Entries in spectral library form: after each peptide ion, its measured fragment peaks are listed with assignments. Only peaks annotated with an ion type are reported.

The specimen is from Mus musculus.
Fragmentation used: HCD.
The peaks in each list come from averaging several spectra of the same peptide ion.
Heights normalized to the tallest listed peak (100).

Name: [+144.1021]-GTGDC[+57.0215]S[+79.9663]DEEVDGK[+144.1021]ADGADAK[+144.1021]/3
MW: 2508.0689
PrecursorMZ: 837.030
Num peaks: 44
145.106 3 cleaved tag
174.131 1 a1
202.127 2 b1
291.214 5 y1
303.178 2 b2
360.200 2 b3
362.251 38 y2
475.226 21 b4
477.278 2 y3
516.284 2 internal-DGK[+144.1021]A
532.302 3 y8++
560.812 42 y9++
605.335 14 y5
618.325 4 y10++
635.248 1 b5
667.862 7 y11++
704.277 4 b6-H3PO4
720.361 6 y6
732.384 4 y12++
791.398 6 y7
796.902 4 y13++
797.404 5 y13++ 13C
804.368 100 p-H3PO4+++
810.847 3 b13-H3PO4++
811.362 3 b13-H3PO4++ 13C
819.297 5 b7-H3PO4
831.017 7 p-H2O+++
846.374 2 b14-H3PO4++
854.413 4 y14++
903.888 6 b15-H3PO4++
948.358 2 b8-H3PO4
952.867 2 b15++
953.381 2 b15++ 13C
968.940 7 y16-H3PO4++
1016.899 3 b17++
1025.424 8 b18-H3PO4++
1074.410 4 b18++
1075.430 2 y17++
1077.378 2 b9-H3PO4
1120.612 3 y9
1175.355 1 b9
1235.638 2 y10
1291.485 8 b11-H3PO4
1389.458 4 b11
Confidence: very strong

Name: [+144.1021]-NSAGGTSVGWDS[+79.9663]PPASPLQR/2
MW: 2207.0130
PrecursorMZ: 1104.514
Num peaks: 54
145.109 14 cleaved tag
167.082 2 internal-SP-H2O
175.119 20 y1
185.093 2 internal-SP
259.154 15 b1
285.165 2 y2-H2O
286.151 2 y2-NH3
303.177 2 y2
318.188 2 a2
346.186 10 b2
389.228 5 a3
399.214 6 b3-H2O
400.197 2 b3-NH3
417.222 14 b3
474.244 11 b4
496.287 6 y4-NH3
513.316 25 y4
531.264 13 b5
600.349 12 y5
604.320 5 a6
614.298 11 b6-H2O
632.315 10 b6
671.390 2 y6
691.353 3 a7
701.334 17 b7-H2O
719.340 17 b7
768.431 7 y7
790.413 4 y15-H3PO4++
800.402 19 b8-H2O
818.411 8 b8
819.403 2 b8 13C
847.466 7 y8-H2O
857.440 2 b9-H2O
865.489 100 y8
875.433 12 b9
934.510 9 y9-H3PO4
935.499 5 y9-H3PO4 13C
1032.497 2 y9
1033.505 7 a10
1034.522 2 a10 13C
1049.533 10 y10-H3PO4
1055.534 16 p-H3PO4++
1061.497 5 b10
1176.530 6 b11
1235.596 3 y11-H3PO4
1245.564 11 b12-H3PO4
1292.637 15 y12-H3PO4
1391.700 2 y13-H3PO4
1392.710 2 y13-H3PO4 13C
1478.718 5 y14-H3PO4
1579.749 2 y15-H3PO4
1580.734 2 y15-H3PO4 13C
1636.775 2 y16-H3PO4
1693.822 2 y17-H3PO4
Confidence: very strong

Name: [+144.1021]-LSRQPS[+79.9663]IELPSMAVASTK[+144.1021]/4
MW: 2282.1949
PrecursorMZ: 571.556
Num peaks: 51
104.053 44 imm(M)
131.082 3 internal-AS-CO
143.118 15 internal-AV-CO
145.108 20 cleaved tag
157.097 8 internal-PS-CO
159.077 5 internal-AS
167.081 17 internal-PS-H2O
171.113 12 internal-AV
185.092 13 internal-PS
203.084 3 internal-MA
258.194 3 b1
280.167 5 internal-LPS-H2O
291.215 59 y1
298.123 11 internal-PSM-H2O
298.175 3 internal-LPS
316.133 11 internal-PSM
374.251 7 y2-H2O
387.170 10 internal-PSMA
392.263 48 y2
398.233 10 b6-H3PO4++
454.776 14 b7-H3PO4++
461.285 7 y3-H2O
479.295 100 y3
501.328 6 b3
519.297 35 b8-H3PO4++
532.320 17 y4-H2O
550.332 98 y4
568.284 50 b8++
575.839 54 b9-H3PO4++
615.824 4 b9-H2O++
624.370 9 b10-H3PO4++
624.826 80 b9++
629.385 18 b4
649.400 20 y5
667.882 27 b11-H3PO4++
673.350 5 b10++
707.865 77 b11-H2O++
716.871 20 b11++
717.372 20 b11++ 13C
720.440 7 y6
733.402 7 b12-H3PO4++
768.914 11 b13-H3PO4++
773.385 12 b12-H2O++
782.386 4 b12++
795.461 5 b6-H3PO4
817.910 7 b13++
908.549 4 b7-H3PO4
1037.587 14 b8-H3PO4
1135.568 8 b8
1150.669 20 b9-H3PO4
1248.646 16 b9
Confidence: very strong

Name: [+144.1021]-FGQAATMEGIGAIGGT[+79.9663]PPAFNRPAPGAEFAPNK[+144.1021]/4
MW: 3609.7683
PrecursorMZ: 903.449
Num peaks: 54
101.071 6 imm(Q)
102.055 10 imm(E)
104.053 12 imm(M)
120.081 18 imm(F)
143.118 8 internal-GI-CO
145.109 18 cleaved tag
155.081 6 internal-PG
169.098 5 internal-PA
171.113 11 internal-GI
187.071 5 internal-EG
226.118 6 internal-APG
228.134 8 internal-GIG
242.150 6 internal-IGA
251.658 8 y3++
261.090 7 internal-ME
291.215 35 y1
299.171 6 internal-GIGA
318.112 8 internal-MEG
405.257 9 y2
477.258 17 b3
485.281 5 y3-NH3
502.310 96 y3
548.295 28 b4
573.349 17 y4
619.332 42 b5
642.346 29 y17+++
683.362 5 internal-PPAFNR
702.369 30 b6-H2O
720.381 43 b6
756.906 5 y13++
830.443 6 y14++
833.409 10 b7-H2O
851.425 21 b7
865.958 8 y15++
914.486 36 y16++
954.004 7 y17-H2O++
954.504 15 y17-NH3++
963.011 100 y17++
980.464 27 b8
1004.528 18 y18-H3PO4++
1019.466 6 b9-H2O
1020.482 4 b9-H2O 13C
1033.039 14 y19-H3PO4++
1037.484 81 b9
1061.551 25 y20-H3PO4++
1074.575 7 y9
1110.550 6 y20++
1118.095 9 y21-H3PO4++
1122.571 5 a10
1150.569 13 b10
1182.122 8 y23-H3PO4++
1207.589 15 b11
1242.663 7 y11
1278.621 14 b12
Confidence: very strong

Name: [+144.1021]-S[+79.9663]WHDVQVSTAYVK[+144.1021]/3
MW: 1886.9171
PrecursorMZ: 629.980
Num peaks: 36
110.072 3 imm(H)
136.076 9 imm(Y)
228.133 3 internal-VQ
235.107 3 internal-AY
291.215 38 y1
318.124 5 b3++
326.652 6 b4-H3PO4++
336.159 3 internal-TAY
375.640 52 b4++
390.284 36 y2
425.174 26 b5++
440.215 20 b6-H3PO4++
489.204 100 b6++
536.324 2 y3-NH3
538.737 20 b7++
553.347 46 y3
573.248 16 b8-H2O++
582.253 3 b8++
582.756 3 b8++ 13C
597.326 5 p-H3PO4+++
597.661 9 p-H3PO4+++ 13C
597.987 3 p-H3PO4+++ 13C2
623.774 4 b9-H2O++
624.384 36 y4
635.246 3 b3
652.296 14 b4-H3PO4
725.432 28 y5
750.269 11 b4
751.362 18 b5-H3PO4
794.457 5 y6-H2O
812.461 43 y6
849.335 15 b5
879.424 12 b6-H3PO4
911.529 18 y7
977.398 10 b6
1039.589 4 y8
Confidence: very strong

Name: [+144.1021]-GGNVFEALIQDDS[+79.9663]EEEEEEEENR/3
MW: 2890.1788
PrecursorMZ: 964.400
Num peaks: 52
101.072 5 imm(Q)
102.055 8 imm(E)
120.081 14 imm(F)
145.109 3 cleaved tag
158.093 3 y1-NH3
175.119 13 y1
231.097 2 internal-EE-CO
241.082 11 internal-EE-H2O
242.150 6 internal-IQ
244.093 5 internal-QD
259.093 8 internal-EE
272.136 5 y2-NH3
277.119 4 internal-FE
289.163 26 y2
348.158 2 internal-FEA
357.177 3 internal-IQD
359.120 4 internal-QDD
370.125 4 internal-EEE-H2O
373.197 20 b3
374.194 3 b3 13C
388.135 4 internal-EEE
400.196 2 y3-H2O
401.179 2 y3-NH3
418.205 20 y3
444.271 18 a4
470.262 3 internal-LIQD
472.266 54 b4
529.241 3 y4-H2O
547.249 25 y4
591.340 6 a5
619.335 26 b5
658.280 4 y5-H2O
659.271 2 y5-NH3
676.291 22 y5
720.383 4 a6
748.378 59 b6
787.318 4 y6-H2O
791.420 5 a7
805.334 20 y6
819.415 100 b7
904.505 6 a8
915.479 2 b8-NH3
932.499 54 b8
934.375 16 y7
1045.401 4 y8-H2O
1045.586 12 b9
1063.420 16 y8
1173.647 2 b10
1192.463 7 y9
1390.521 3 y11-H3PO4
1505.555 4 y12-H3PO4
1620.585 4 y13-H3PO4
Confidence: very strong